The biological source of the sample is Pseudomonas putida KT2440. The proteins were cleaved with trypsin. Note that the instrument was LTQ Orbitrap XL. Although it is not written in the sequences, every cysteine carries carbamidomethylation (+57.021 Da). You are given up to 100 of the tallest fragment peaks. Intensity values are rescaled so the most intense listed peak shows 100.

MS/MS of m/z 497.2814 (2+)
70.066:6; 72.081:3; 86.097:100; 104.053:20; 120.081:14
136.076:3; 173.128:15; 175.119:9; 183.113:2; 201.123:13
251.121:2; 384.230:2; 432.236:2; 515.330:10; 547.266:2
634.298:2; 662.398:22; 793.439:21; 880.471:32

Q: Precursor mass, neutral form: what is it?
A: 992.548 Da, calculated as (m/z − 1.00728) × 2.

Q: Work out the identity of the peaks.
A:
86.097,L/I immonium
880.471,y7
662.398,y5
793.439,y6
104.053,M immonium
173.128,a2
120.081,F immonium
201.123,b2
515.330,y4
175.119,y1
183.113,b2-H2O

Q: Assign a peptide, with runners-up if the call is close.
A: ISMFNLLR (very high, 99%)

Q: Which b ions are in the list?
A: b2.

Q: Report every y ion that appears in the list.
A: y1, y4, y5, y6 and y7.

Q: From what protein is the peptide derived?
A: Flagellar motor switch protein FliM (fliM, Q88EU5), residues 67 to 74.

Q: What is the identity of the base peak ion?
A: m/z 86.097 is assigned as L/I immonium, that is, the immonium ion of leucine or isoleucine.